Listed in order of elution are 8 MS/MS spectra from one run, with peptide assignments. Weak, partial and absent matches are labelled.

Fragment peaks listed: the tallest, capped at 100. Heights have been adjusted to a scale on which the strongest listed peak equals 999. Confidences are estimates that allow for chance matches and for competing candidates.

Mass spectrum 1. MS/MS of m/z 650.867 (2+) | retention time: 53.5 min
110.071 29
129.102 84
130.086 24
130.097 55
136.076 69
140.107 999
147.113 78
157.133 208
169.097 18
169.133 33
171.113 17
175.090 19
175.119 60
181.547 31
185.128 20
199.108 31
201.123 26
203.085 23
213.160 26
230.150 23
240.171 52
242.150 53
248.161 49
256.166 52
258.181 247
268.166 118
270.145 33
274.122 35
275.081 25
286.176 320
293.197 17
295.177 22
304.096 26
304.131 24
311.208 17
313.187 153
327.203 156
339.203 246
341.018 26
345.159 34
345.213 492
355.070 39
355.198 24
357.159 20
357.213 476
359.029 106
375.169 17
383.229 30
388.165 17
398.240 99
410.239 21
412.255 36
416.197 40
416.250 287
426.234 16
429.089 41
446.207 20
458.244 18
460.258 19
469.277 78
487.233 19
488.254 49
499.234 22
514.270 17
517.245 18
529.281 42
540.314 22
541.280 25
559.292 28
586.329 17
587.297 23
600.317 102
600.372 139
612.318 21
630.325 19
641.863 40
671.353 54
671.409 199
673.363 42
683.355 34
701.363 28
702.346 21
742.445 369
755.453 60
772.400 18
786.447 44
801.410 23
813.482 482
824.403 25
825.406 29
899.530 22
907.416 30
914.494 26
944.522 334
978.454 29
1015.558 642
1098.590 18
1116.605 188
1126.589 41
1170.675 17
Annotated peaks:
| m/z | ion |
|---|---|
| 129.102 | y1-18 |
| 130.086 | y1-17 |
| 147.113 | y1 |
| 157.133 | a1 |
| 169.097 | int AP |
| 171.113 | int PT-28 |
| 175.090 | int AM-28 |
| 199.108 | int PT |
| 203.085 | int AM |
| 230.150 | y2-18 |
| 248.161 | y2 |
| 256.166 | int AK[+56.0262] |
| 258.181 | a2 |
| 268.166 | b2-18 |
| 270.145 | int APT |
| 274.122 | int AMA |
| 286.176 | b2 |
| 304.131 | int TAM |
| 327.203 | y3-18 |
| 339.203 | b3-18 |
| 345.159 | int AMAA |
| 345.213 | y3 |
| 357.213 | b3 |
| 375.169 | int TAMA |
| 398.240 | y4-18 |
| 416.250 | y4 |
| 460.258 | a4 |
| 488.254 | b4 |
| 541.280 | b5-18 |
| 559.292 | b5 |
| 600.372 | y5 |
| 612.318 | b6-18 |
| 630.325 | b6 |
| 641.863 | p-18^2 |
| 671.409 | y6 |
| 683.355 | b7-18 |
| 701.363 | b7 |
| 742.445 | y7 |
| 813.482 | y8 |
| 944.522 | y9 |
| 1015.558 | y10 |
| 1098.590 | y11-18 |
| 1116.605 | y11 |
Potential peptides:
- K[+56.0262]TAMAAAK[+56.0262]APTK	fairly confident
Modified residues: propionylation on K1 and propionylation on K8 | Molecular formula: C57H101N15O17S | Monoisotopic mass: 1299.7221 Da | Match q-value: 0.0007 | Protein's organism: Homo sapiens | Neutral mass: 1299.719 Da

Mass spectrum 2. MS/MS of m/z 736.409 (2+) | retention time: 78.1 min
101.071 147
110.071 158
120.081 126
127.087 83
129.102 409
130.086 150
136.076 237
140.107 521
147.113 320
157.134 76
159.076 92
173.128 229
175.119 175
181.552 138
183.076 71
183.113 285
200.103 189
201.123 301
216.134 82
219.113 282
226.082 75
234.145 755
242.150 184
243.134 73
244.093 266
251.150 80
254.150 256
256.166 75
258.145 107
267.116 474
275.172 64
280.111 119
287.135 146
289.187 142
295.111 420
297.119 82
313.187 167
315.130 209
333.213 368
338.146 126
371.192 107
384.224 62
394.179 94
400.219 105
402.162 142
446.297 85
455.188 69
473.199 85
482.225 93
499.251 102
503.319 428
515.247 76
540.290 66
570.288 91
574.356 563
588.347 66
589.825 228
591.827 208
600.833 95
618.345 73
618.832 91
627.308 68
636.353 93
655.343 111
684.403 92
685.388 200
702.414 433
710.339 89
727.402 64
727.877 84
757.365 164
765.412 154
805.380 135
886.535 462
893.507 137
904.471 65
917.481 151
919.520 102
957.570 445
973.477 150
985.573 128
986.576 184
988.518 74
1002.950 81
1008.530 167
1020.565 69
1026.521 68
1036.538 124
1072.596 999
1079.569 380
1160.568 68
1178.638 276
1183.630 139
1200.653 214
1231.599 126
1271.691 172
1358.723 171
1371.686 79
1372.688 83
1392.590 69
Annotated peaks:
| m/z | ion |
|---|---|
| 101.071 | Q immonium |
| 129.102 | y1-18 |
| 130.086 | y1-17 |
| 147.113 | y1 |
| 159.076 | int SA |
| 173.128 | a2 |
| 183.113 | b2-18 |
| 200.103 | int AQ |
| 201.123 | b2 |
| 216.134 | y2-18 |
| 234.145 | y2 |
| 242.150 | int AGL |
| 244.093 | int QD |
| 254.150 | b3-18 |
| 256.166 | int AK[+56.0262] |
| 287.135 | int SAQ |
| 313.187 | int K[+56.0262]Q |
| 315.130 | int AQD |
| 333.213 | y3 |
| 371.192 | int DAK[+56.0262] |
| 384.224 | int AK[+56.0262]Q |
| 400.219 | b4 |
| 402.162 | int SAQD |
| 446.297 | y4 |
| 499.251 | int QDAK[+56.0262] |
| 503.319 | y5 |
| 515.247 | b5 |
| 574.356 | y6 |
| 591.827 | y11-18^2 |
| 600.833 | y11^2 |
| 636.353 | y12^2 |
| 684.403 | y7-18 |
| 685.388 | y7-17 |
| 702.414 | y7 |
| 727.402 | p-18^2 |
| 886.535 | y8 |
| 957.570 | y9 |
| 1026.521 | b10 |
| 1072.596 | y10 |
| 1183.630 | y11-17 |
| 1200.653 | y11 |
| 1271.691 | y12 |
| 1358.723 | y13 |
Potential peptides:
- ISAQDAK[+56.0262]QAGLVSK	fairly confident
Modified residues: propionylation on K7 | Molecular formula: C63H110N18O22 | Monoisotopic mass: 1470.8042 Da | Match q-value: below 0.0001 | Protein's organism: Homo sapiens | Neutral mass: 1470.803 Da

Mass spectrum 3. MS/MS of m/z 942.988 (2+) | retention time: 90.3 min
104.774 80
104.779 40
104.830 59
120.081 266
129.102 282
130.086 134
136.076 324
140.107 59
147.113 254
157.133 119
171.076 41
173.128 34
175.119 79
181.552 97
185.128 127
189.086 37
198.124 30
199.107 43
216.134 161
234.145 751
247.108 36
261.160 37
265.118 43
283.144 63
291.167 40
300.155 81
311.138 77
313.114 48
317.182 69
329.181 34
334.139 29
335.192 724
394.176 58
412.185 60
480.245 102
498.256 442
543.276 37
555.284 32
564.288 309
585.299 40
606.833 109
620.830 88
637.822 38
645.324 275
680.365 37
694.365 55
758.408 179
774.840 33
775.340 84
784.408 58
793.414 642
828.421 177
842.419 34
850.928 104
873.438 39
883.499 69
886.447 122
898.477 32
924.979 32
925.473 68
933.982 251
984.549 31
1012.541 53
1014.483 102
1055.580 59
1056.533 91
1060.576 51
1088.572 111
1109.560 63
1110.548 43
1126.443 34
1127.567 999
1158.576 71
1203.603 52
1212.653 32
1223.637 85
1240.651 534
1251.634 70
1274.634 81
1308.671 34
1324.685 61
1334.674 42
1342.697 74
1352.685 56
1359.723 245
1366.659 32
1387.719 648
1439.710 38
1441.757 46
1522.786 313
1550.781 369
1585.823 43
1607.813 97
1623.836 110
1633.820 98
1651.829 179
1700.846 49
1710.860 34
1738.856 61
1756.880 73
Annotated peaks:
| m/z | ion |
|---|---|
| 120.081 | F immonium |
| 129.102 | y1-18 |
| 130.086 | y1-17 |
| 136.076 | Y immonium |
| 147.113 | y1 |
| 157.133 | a2 |
| 171.076 | int TS-18 |
| 185.128 | b2 |
| 189.086 | int TS |
| 216.134 | y2-18 |
| 234.145 | y2 |
| 247.108 | int YT-18 |
| 261.160 | int IF |
| 265.118 | int YT |
| 283.144 | int FY-28 |
| 300.155 | b3 |
| 311.138 | int FY |
| 317.182 | y3-18 |
| 335.192 | y3 |
| 394.176 | int FYT-18 |
| 412.185 | int FYT |
| 480.245 | y4-18 |
| 498.256 | y4 |
| 543.276 | b6 |
| 555.284 | b10-18^2 |
| 564.288 | b10^2 |
| 585.299 | int K[+56.0262]RED |
| 620.830 | b11^2 |
| 645.324 | y5 |
| 694.365 | b12^2 |
| 758.408 | y6 |
| 784.408 | y13-18^2 |
| 793.414 | y13^2 |
| 842.419 | y14-17^2 |
| 850.928 | y14^2 |
| 873.438 | y7 |
| 883.499 | b8 |
| 886.447 | y15^2 |
| 933.982 | p-18^2 |
| 984.549 | a9 |
| 1012.541 | b9 |
| 1109.560 | b10-18 |
| 1110.548 | b10-17 |
| 1127.567 | b10 |
| 1158.576 | y9 |
| 1212.653 | a11 |
| 1240.651 | b11 |
| 1324.685 | y10-18 |
| 1342.697 | y10 |
| 1359.723 | a12 |
| 1387.719 | b12 |
| 1441.757 | y11 |
| 1522.786 | a13 |
| 1550.781 | b13 |
| 1585.823 | y13 |
| 1623.836 | a14 |
| 1633.820 | b14-18 |
| 1651.829 | b14 |
| 1700.846 | y14 |
| 1710.860 | a15 |
| 1738.856 | b15 |
Potential peptides:
- IADGSVK[+56.0262]REDIFYTSK	fairly confident
Modified residues: propionylation on K7 | Molecular formula: C84H133N21O28 | Monoisotopic mass: 1883.9629 Da | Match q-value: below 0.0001 | Neutral mass: 1883.961 Da

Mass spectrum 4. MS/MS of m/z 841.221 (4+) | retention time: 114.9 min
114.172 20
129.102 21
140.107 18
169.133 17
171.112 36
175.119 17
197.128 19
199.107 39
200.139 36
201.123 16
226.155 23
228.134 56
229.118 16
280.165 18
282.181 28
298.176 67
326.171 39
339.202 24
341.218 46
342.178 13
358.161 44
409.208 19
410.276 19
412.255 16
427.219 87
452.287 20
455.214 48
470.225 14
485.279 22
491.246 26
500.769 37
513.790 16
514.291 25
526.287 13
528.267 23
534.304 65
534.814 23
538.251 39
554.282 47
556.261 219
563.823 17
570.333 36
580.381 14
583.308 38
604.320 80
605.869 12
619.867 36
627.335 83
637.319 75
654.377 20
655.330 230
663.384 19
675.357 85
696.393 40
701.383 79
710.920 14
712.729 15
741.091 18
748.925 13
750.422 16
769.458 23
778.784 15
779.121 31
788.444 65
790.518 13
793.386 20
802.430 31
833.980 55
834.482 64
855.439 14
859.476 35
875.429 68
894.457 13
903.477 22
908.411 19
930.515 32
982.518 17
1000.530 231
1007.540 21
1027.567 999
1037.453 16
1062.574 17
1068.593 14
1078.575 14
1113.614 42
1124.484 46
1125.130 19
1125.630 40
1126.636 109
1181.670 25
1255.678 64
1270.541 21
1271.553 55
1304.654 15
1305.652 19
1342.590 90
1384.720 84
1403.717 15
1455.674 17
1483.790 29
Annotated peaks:
| m/z | ion |
|---|---|
| 129.102 | y1-18 |
| 171.112 | b2 |
| 280.165 | int PIS-18 |
| 282.181 | b5-17^2 |
| 298.176 | int PIS |
| 326.171 | int LPD |
| 339.202 | int GPK[+56.0262] |
| 358.161 | int DEI |
| 410.276 | int PK[+56.0262]K |
| 427.219 | int PISE |
| 452.287 | b4 |
| 470.225 | int EPKD |
| 491.246 | y4 |
| 500.769 | y9^2 |
| 570.333 | b10^2 |
| 580.381 | b5 |
| 583.308 | int PKDEI |
| 619.867 | b11^2 |
| 654.377 | b12-18^2 |
| 663.384 | b12^2 |
| 696.393 | int PKDEIL |
| 701.383 | y6 |
| 710.920 | b13-18^2 |
| 712.729 | b19^3 |
| 750.422 | b20^3 |
| 769.458 | b14^2 |
| 790.518 | b7 |
| 802.430 | y7 |
| 833.980 | b15^2 |
| 834.482 | b15^2 isotope |
| 903.477 | y8 |
| 982.518 | y9-18 |
| 1000.530 | y9 |
| 1062.574 | y19^2 |
| 1068.593 | b19^2 |
| 1113.614 | y10 |
| 1125.130 | b20^2 |
| 1125.630 | b20^2 isotope |
| 1181.670 | b21^2 |
Potential peptides:
- IGPK[+56.0262]KPLPDHVSIVEPKDEILPTTPISEQK	leaning
- IGPKK[+56.0262]PLPDHVSIVEPKDEILPTTPISEQK	doubtful
Too few site-determining ions to place the modification firmly.
Protein's organism: Homo sapiens | Neutral mass: 3360.855 Da

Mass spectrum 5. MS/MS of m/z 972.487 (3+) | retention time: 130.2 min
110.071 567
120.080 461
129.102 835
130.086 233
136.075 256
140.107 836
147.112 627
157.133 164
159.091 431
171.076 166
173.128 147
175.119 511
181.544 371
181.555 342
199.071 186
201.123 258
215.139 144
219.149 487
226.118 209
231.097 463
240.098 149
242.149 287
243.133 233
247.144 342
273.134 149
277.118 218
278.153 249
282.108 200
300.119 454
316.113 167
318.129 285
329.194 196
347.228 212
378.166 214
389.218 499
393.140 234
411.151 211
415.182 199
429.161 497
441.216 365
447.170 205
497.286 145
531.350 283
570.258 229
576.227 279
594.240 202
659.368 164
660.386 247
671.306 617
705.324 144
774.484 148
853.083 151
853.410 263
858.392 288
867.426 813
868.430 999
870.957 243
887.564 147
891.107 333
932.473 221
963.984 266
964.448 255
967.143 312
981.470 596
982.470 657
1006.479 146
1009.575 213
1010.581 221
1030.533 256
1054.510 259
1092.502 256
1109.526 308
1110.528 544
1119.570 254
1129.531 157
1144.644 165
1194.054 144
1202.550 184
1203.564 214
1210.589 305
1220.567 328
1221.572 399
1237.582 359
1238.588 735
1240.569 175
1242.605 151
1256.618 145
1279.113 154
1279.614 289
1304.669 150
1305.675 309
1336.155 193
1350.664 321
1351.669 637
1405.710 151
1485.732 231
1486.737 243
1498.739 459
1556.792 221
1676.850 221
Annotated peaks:
| m/z | ion |
|---|---|
| 110.071 | H immonium |
| 120.080 | F immonium |
| 129.102 | y1-18 |
| 130.086 | y1-17 |
| 147.112 | y1 |
| 159.091 | W immonium |
| 219.149 | a2 |
| 247.144 | b2 |
| 347.228 | y3 |
| 497.286 | b4 |
| 531.350 | y4 |
| 660.386 | y5 |
| 858.392 | b7 |
| 1054.510 | b9 |
| 1144.644 | y9 |
| 1304.669 | y10 |
Potential peptides:
- FVIHC[+57.0215]NSPVWGADKC[+57.0215]EELLEK[+56.0262]TVK	tentative
Neutral mass: 2914.439 Da

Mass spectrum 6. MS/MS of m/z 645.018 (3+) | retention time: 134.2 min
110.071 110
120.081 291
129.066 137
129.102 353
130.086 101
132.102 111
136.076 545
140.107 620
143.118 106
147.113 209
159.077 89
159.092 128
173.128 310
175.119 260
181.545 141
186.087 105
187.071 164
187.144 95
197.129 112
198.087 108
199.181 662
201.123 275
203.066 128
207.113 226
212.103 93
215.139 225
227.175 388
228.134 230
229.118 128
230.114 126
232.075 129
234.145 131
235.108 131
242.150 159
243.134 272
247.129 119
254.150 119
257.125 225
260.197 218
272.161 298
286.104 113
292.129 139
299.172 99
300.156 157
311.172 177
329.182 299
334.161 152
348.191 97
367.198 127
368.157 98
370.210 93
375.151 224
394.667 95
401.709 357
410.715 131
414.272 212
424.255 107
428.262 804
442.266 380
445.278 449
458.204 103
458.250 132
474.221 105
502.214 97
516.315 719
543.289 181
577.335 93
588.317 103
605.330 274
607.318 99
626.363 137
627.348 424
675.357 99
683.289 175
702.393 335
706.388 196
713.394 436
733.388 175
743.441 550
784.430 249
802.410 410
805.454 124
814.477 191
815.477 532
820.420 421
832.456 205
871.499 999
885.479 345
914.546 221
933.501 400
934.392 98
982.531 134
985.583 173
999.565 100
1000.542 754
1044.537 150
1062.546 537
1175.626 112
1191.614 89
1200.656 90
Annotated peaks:
| m/z | ion |
|---|---|
| 129.066 | int GA |
| 129.102 | y1-18 |
| 130.086 | y1-17 |
| 136.076 | Y immonium |
| 147.113 | y1 |
| 159.077 | int EG-28 |
| 173.128 | int SL-28 |
| 186.087 | int GQ |
| 187.071 | int EG |
| 201.123 | int SL |
| 215.139 | int LE-28 |
| 228.134 | int VQ |
| 242.150 | int K[+56.0262]G |
| 243.134 | int LE |
| 254.150 | b2-18 |
| 257.125 | int QAG |
| 260.197 | y2 |
| 272.161 | b2 |
| 292.129 | int YQ |
| 299.172 | int AVQ |
| 300.156 | int LEG |
| 311.172 | b3-18 |
| 329.182 | b3 |
| 367.198 | b6^2 |
| 370.210 | int AVQA |
| 401.709 | b7-18^2 |
| 410.715 | b7^2 |
| 414.272 | a4 |
| 424.255 | b4-18 |
| 442.266 | b4 |
| 445.278 | y4 |
| 458.250 | b8-18^2 |
| 516.315 | y5 |
| 577.335 | a5 |
| 605.330 | b5 |
| 627.348 | y6-17 |
| 733.388 | b6 |
| 743.441 | y7 |
| 802.410 | b7-18 |
| 814.477 | y8 |
| 820.420 | b7 |
| 871.499 | y9 |
| 933.501 | b8 |
| 982.531 | y10-18 |
| 1000.542 | y10 |
| 1044.537 | b9-18 |
| 1062.546 | b9 |
| 1200.656 | y12 |
Potential peptides:
- SK[+56.0262]GIYQSLEGAVQAGQLK	leaning
Neutral mass: 1932.032 Da

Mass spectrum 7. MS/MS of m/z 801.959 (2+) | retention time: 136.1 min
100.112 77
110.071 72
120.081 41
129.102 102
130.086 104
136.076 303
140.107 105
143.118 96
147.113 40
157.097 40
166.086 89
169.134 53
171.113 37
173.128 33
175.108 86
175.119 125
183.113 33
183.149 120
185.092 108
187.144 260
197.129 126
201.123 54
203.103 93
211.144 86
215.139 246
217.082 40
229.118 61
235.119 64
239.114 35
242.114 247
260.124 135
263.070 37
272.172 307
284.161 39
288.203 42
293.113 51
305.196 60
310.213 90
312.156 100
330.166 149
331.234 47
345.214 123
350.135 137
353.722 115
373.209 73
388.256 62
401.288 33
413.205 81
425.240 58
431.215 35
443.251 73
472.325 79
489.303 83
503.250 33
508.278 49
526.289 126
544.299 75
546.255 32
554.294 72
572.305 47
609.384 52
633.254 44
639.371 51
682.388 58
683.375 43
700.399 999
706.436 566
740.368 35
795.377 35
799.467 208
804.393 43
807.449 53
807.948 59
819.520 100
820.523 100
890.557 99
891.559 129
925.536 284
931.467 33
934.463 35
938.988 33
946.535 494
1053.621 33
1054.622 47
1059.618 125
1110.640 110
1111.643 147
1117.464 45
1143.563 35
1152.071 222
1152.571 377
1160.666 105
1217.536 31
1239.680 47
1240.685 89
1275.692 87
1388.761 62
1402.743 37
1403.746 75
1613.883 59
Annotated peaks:
| m/z | ion |
|---|---|
| 120.081 | F immonium |
| 129.102 | y1-18 |
| 130.086 | y1-17 |
| 147.113 | y1 |
| 187.144 | a2 |
| 197.129 | b2-18 |
| 215.139 | b2 |
| 310.213 | b3-18 |
| 312.156 | int TLD-18 |
| 330.166 | int TLD |
| 331.234 | y2 |
| 388.256 | y3 |
| 425.240 | b4-18 |
| 431.215 | int TLDT |
| 443.251 | b4 |
| 489.303 | y4 |
| 526.289 | b5-18 |
| 544.299 | b5 |
| 554.294 | int PNTGK[+56.0262] |
| 639.371 | b6-18 |
| 682.388 | y6-18 |
| 683.375 | y6-17 |
| 700.399 | y6 |
| 799.467 | y7 |
| 946.535 | y8 |
| 1059.618 | y9 |
| 1160.666 | y10 |
| 1275.692 | y11 |
Potential peptides:
- LTLDTIFVPNTGK[+56.0262]K	fairly confident
Modified residues: propionylation on K13 | Molecular formula: C74H123N17O22 | Monoisotopic mass: 1601.9029 Da | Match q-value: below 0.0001 | Protein's organism: Homo sapiens | Neutral mass: 1601.903 Da

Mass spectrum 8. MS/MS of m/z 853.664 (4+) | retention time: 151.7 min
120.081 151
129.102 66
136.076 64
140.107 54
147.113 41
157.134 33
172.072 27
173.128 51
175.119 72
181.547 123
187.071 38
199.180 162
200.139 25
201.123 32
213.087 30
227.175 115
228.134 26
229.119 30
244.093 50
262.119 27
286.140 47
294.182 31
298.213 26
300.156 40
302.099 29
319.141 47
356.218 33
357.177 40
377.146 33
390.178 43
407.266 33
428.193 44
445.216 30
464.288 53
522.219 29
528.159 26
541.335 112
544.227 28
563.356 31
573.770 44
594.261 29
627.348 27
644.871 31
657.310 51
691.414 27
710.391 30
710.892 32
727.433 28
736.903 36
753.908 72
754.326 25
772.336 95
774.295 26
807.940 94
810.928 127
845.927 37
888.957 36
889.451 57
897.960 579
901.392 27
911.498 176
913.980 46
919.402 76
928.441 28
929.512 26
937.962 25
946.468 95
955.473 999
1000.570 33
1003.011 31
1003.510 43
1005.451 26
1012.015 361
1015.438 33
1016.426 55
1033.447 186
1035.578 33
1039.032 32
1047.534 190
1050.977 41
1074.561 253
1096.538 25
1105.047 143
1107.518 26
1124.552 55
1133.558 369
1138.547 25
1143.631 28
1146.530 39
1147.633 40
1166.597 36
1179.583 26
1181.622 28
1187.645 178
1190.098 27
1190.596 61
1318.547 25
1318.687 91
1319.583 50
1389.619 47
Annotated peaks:
| m/z | ion |
|---|---|
| 120.081 | F immonium |
| 175.119 | y1 |
| 187.071 | int GE |
| 199.180 | a2 |
| 200.139 | int NL-28 |
| 201.123 | int LD-28 |
| 227.175 | b2 |
| 228.134 | int NL |
| 229.119 | int LD |
| 244.093 | int GDA |
| 262.119 | int FN |
| 286.140 | int LGD |
| 300.156 | int DAL |
| 302.099 | int EDG |
| 356.218 | b3 |
| 357.177 | int LGDA |
| 377.146 | int DFN |
| 644.871 | y10^2 |
| 657.310 | b6 |
| 710.391 | y11^2 |
| 710.892 | y11^2 isotope |
| 753.908 | y12^2 |
| 754.326 | b7-18 |
| 772.336 | b7 |
| 810.928 | y13^2 |
| 845.927 | y14-17^2 |
| 888.957 | y15-18^2 |
| 889.451 | y15-17^2 |
| 897.960 | y15^2 |
| 901.392 | b8-18 |
| 919.402 | b8 |
| 929.512 | y7-17 |
| 946.468 | y16-18^2 |
| 955.473 | y16^2 |
| 1003.011 | y17-18^2 |
| 1003.510 | y17-17^2 |
| 1005.451 | a9 |
| 1012.015 | y17^2 |
| 1015.438 | b9-18 |
| 1016.426 | b9-17 |
| 1033.447 | b9 |
| 1047.534 | y18^2 |
| 1096.538 | y19-17^2 |
| 1105.047 | y19^2 |
| 1124.552 | y20-18^2 |
| 1133.558 | y20^2 |
| 1146.530 | b10 |
| 1190.098 | y21^2 |
| 1190.596 | y21^2 isotope |
| 1389.619 | b13 |
Potential peptides:
- LLEDGEDFNLGDALDSSNSMQTIQK[+56.0262]TTTRR	fairly confident
Modified residues: propionylation on K25 | Molecular formula: C141H231N41O55S | Monoisotopic mass: 3410.6260 Da | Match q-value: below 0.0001 | Protein's organism: Homo sapiens | Neutral mass: 3410.627 Da

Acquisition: The study covers Escherichia coli and Homo sapiens. Conditions of this sample: strain: A549; material: cells; treatment: no fixation; dose: 1 mM labeling reagent; time: 30 min labeling; medium: Ham's F-12K with 10% FBS. The digest was prepared with trypsin. Precursors were fragmented using HCD; instrument: Orbitrap Eclipse.